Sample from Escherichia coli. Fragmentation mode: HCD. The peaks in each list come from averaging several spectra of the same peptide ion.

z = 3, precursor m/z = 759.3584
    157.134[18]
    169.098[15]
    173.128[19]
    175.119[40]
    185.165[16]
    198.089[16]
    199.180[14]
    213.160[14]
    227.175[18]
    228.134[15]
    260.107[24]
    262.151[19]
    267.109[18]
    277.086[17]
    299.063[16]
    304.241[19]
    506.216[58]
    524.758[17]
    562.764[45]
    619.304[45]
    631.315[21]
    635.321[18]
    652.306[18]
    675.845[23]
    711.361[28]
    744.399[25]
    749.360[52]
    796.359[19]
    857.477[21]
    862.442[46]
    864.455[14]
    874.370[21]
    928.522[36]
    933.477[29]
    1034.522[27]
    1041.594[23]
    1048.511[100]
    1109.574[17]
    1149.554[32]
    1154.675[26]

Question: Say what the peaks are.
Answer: {"175.119": "y1", "262.151": "y2", "635.321": "y5", "749.360": "y6", "862.442": "y7", "933.477": "y8", "1034.522": "y9", "1149.554": "y10", "277.086": "b2", "796.359": "b7"}

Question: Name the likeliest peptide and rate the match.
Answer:
- M[+15.9949]EFTTGLMSLDTALNEMLSR | 98%

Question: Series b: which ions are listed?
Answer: b2 and b7.